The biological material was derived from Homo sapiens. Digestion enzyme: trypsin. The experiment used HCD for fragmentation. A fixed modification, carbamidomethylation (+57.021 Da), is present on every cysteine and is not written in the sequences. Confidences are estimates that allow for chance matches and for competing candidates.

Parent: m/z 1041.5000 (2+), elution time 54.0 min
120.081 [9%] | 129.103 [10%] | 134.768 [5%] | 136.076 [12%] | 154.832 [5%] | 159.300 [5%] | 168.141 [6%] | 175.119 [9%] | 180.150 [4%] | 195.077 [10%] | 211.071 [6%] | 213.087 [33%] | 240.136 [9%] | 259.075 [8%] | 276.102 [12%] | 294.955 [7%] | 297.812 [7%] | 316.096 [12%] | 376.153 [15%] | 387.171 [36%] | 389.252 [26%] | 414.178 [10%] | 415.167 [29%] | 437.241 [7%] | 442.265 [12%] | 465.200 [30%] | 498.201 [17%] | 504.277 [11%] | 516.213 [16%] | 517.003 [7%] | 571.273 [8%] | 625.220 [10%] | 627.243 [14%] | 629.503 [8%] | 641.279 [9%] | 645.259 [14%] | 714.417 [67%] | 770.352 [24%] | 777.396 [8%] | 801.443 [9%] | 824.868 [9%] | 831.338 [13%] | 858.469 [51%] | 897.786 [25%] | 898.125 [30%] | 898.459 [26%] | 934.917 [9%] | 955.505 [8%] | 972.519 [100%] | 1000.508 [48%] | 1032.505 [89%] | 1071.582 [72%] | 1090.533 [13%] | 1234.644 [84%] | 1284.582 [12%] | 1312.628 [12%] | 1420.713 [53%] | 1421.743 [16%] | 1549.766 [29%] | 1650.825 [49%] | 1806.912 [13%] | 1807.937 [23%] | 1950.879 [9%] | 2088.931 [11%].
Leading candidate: QM[Oxidation]GVTEWYVNGSPIDTLR
Confidence: 90%
Modifications: oxidation on M2
Formula: C91H140N24O30S
Monoisotopic mass: 2080.9888 Da
Protein match: Protein Wiz (WIZ, O95785)
Protein's organism: Homo sapiens
Measured neutral mass: 2080.985 Da
Residues whose order the peaks leave open: Q1-M2, G3-V4, P13-I14, T16-L17
Identified fragments:
175.12: y1
389.25: y3
504.28: y4
714.42: y6
801.44: y7
858.47: y8
972.52: y9
1071.58: y10
1234.64: y11
1420.71: y12
1549.77: y13
1650.83: y14
1806.91: y16
276.10: b2
259.08: b2-NH3
316.10: b3-NH3
414.18: b4-H2O
415.17: b4-NH3
516.21: b5-NH3
645.26: b6-NH3
831.34: b7-NH3
1032.51: precursor-H2O++
136.08: imm. Y